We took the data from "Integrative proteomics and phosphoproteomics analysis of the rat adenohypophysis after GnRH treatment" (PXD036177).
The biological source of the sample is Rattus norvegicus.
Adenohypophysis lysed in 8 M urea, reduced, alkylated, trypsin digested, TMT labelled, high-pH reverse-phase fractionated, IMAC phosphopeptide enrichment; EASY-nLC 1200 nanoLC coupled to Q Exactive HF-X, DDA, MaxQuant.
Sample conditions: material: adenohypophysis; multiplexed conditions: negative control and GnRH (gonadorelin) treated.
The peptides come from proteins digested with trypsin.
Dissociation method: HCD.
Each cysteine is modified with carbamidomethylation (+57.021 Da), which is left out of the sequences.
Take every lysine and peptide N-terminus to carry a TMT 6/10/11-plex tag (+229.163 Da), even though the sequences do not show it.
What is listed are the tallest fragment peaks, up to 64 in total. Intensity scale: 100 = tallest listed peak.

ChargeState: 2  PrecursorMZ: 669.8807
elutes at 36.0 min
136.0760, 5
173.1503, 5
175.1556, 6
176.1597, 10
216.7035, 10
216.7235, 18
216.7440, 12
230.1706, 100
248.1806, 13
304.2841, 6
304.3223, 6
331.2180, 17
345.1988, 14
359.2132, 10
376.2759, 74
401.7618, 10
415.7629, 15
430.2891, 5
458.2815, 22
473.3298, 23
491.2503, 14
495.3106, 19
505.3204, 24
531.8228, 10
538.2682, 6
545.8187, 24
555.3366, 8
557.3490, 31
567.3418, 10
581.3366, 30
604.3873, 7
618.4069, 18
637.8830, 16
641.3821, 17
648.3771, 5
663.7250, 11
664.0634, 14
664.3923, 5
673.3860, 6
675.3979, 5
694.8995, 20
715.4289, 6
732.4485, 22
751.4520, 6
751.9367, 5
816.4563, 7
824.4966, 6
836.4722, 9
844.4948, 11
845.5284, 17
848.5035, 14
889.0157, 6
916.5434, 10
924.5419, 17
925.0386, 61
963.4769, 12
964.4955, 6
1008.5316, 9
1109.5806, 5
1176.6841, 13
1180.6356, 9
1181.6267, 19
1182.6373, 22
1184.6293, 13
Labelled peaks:
230.1706: intact tag
331.2180: b1
376.2759: y1
491.2503: b2
604.3873: y3
751.4520: y4
848.5035: y5
963.4769: b6
1008.5316: y6
Leading candidate: TCPFLDK 95%
Formula: C55[13C]8H101N11[15N]2O16S | Precursor error: +3.7 ppm | Intensity explained: 26% | Taxon: Rattus norvegicus | Residues the ladder does not order: L5-D6